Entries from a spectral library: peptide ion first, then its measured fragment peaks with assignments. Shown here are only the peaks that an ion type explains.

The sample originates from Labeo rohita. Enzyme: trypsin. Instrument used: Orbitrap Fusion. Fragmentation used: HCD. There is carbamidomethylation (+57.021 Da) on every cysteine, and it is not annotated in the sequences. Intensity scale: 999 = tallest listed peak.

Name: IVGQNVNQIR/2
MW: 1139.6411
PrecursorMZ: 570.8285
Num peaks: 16
101.070 84 Imm-Q
129.101 197 internal VG-CO
157.096 46 internal VG
175.117 182 y1
185.163 518 a2
186.085 86 internal GQ
213.158 195 b2
288.201 84 y2
416.259 54 y3
530.300 208 y4
629.363 98 y5
743.407 274 y6
911.453 74 y8-NH3
912.465 77 y8-NH3+i
928.487 999 y8
1027.558 130 y9
Assignment confidence: 99%

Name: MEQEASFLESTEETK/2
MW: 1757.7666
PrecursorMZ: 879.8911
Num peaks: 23
101.070 311 Imm-Q
120.079 172 Imm-F
129.101 114 y1-H2O
147.111 115 y1
230.111 186 internal EQ-CO
233.094 288 a2
240.096 334 internal EQ-H2O
248.158 244 y2
258.106 541 internal EQ
261.088 419 b2
329.144 257 internal QEA
389.147 331 b3
518.189 353 b4
607.289 265 y5
694.317 455 y6
740.839 381 y13-H2O^2
823.360 692 y7
936.438 845 y8
1083.510 610 y9
1170.542 999 y10
1224.559 179 y11-NH3
1241.572 586 y11
1370.628 376 y12
Assignment confidence: 99%

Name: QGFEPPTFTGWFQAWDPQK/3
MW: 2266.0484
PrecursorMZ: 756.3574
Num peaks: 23
101.070 62 a1
102.054 103 Imm-E
120.080 830 Imm-F
129.101 59 y1-H2O
147.112 86 y1
159.090 897 Imm-W
186.087 77 b2
226.117 200 internal PQ
244.107 101 internal GW
276.133 124 internal FQ
333.153 89 b3
334.154 101 internal WF
372.221 999 y3
462.195 168 b4
487.248 326 y4
739.339 175 b7-H2O
744.362 342 y6
855.391 130 y7-NH3
872.421 184 y7
904.414 224 b8
1019.488 238 y8
1062.487 268 b10
1248.562 110 b11
Assignment confidence: 99%

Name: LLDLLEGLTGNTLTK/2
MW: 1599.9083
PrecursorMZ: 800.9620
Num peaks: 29
129.101 87 y1-H2O
147.112 67 y1
187.142 60 internal LT-CO
199.179 340 a2
201.121 100 internal LD-CO
215.138 82 internal LT
227.174 200 b2
229.117 172 internal LD
243.131 42 internal LE
248.157 44 y2
342.200 999 b3
356.216 62 internal LLE
361.244 50 y3
427.289 182 a4
455.283 278 b4
462.290 57 y4
471.240 97 internal DLLE
568.369 81 b5
633.352 210 y6
734.398 398 y7
736.412 47 b7-H2O
754.432 62 b7
847.485 78 y8
904.501 630 y9
1015.532 110 y10-H2O
1033.541 744 y10
1146.620 386 y11
1259.705 56 y12
1374.730 190 y13
Assignment confidence: 99%

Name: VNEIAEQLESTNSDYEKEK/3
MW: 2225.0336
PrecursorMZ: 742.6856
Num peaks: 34
129.101 312 y1-H2O
136.075 161 Imm-Y
147.112 210 y1
197.090 276 b2-NH3
214.117 999 b2
258.141 134 y2-H2O
276.154 170 y2
326.133 193 b3-NH3
329.143 407 internal AEQ
343.158 968 b3
357.174 279 internal NEI
404.246 219 y3
442.227 196 internal IAEQ
533.290 161 y4
600.768 145 y10^2
696.348 276 y5
777.348 244 y13-NH3^2
777.846 278 y13-NH3^2+i
811.370 128 y6
841.369 208 y14-H2O^2
850.375 238 y14^2
877.389 143 y15-NH3^2
885.898 900 y15^2
898.406 266 y7
942.438 333 y16^2
942.941 431 y16^2+i
998.460 129 y17-NH3^2
1006.959 266 y17^2
1012.451 350 y8
1063.977 252 y18^2
1113.488 283 y9
1200.528 712 y10
1329.563 578 y11
1442.647 326 y12
Assignment confidence: 99%